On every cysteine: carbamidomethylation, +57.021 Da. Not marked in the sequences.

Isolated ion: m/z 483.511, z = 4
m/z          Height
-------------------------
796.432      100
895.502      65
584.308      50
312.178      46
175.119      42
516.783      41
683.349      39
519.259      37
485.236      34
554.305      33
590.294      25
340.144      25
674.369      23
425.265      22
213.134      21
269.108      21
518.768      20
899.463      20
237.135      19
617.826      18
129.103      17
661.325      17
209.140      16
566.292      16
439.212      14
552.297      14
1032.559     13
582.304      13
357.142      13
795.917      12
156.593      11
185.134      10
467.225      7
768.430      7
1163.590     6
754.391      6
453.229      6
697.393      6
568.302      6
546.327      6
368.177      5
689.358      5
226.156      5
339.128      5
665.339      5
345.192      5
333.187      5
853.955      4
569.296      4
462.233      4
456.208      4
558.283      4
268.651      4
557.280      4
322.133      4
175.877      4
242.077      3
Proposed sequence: KPDGSVLAMHVIEEIHR (prob. 0.99)
Mods: none
Matched intensity: 82%
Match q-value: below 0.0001
Taxon: Brucella abortus
Residues the ladder does not order: K1-P2, G4-S5
Peak assignments: y1 +R = 175.119, y2 +H = 312.178, y2++ = 156.593, y3 +I = 425.265, y3++ = 213.134, y4 +E = 554.305, y5 +E = 683.349, y6 +I = 796.432, y7 +V = 895.502, y8 +H = 1032.559, y8++ = 516.783, y9 +M = 1163.590, y9++ = 582.304, y10++ +A = 617.826, y11++ +L = 674.369, y14++ +GSV = 795.917, y15+++ +D = 569.296, b2 +KP = 226.156, b5 +DGS = 485.236, b6 +V = 584.308, b7 +L = 697.393, b8 +A = 768.430, b9 +M = 899.463, b10++ +H = 518.768, b11++ +V = 568.302, b13++ +IE = 689.358, y4-H2O++ = 268.651, y5-H2O = 665.339, b5-H2O = 467.225, b6-H2O = 566.292, internal HV-CO = 209.140, internal HV = 237.135, internal MH = 269.108, internal AMH = 340.144, internal PDGS = 357.142, internal MHV = 368.177, internal AMHV = 439.212, internal LAMH = 453.229, internal PDGSV = 456.208

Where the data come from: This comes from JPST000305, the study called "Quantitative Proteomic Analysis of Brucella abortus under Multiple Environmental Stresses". The sample was sourced from Brucella abortus. Sample details: strain: 104-M; material: cells. The protein sample was treated with trypsin for digestion. Instrument = Q Exactive.